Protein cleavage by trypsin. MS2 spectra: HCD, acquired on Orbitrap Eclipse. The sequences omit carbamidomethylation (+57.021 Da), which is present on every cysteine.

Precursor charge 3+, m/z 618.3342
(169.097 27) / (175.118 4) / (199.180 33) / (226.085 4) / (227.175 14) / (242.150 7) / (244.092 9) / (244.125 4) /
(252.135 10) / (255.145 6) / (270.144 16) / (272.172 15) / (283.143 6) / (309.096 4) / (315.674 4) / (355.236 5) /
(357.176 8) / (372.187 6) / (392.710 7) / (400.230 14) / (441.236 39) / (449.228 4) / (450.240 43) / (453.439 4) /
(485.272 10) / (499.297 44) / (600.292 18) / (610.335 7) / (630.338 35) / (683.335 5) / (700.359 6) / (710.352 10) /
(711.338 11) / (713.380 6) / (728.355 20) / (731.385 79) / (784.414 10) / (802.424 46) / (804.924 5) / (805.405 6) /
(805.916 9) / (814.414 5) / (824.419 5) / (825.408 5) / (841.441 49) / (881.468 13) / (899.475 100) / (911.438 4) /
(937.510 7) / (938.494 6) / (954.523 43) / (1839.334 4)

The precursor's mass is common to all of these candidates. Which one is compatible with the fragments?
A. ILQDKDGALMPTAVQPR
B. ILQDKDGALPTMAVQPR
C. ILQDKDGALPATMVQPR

Option C: ILQDKDGALPATMVQPR. Ion matches (b and y): 11 for A, 12 for B and 15 for C.

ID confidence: 99%
Peak assignments: 169.097 (internal PA) | 175.118 (y1) | 199.180 (a2) | 227.175 (b2) | 242.150 (internal LQ) | 244.092 (internal QD) | 252.135 (internal PAT-H2O) | 255.145 (y2-NH3) | 270.144 (internal PAT) | 272.172 (y2) | 315.674 (y5++) | 355.236 (b3) | 357.176 (internal LQD) | 372.187 (internal QDK) | 392.710 (y7-H2O++) | 400.230 (y3) | 441.236 (y8-H2O++) | 450.240 (y8++) | 485.272 (internal LQDK) | 499.297 (y4) | 630.338 (y5) | 713.380 (b6) | 731.385 (y6) | 784.414 (y7-H2O) | 802.424 (y7) | 805.405 (y15-NH3++) | 824.419 (b8-NH3) | 841.441 (b8) | 881.468 (y8-H2O) | 899.475 (y8) | 954.523 (b9)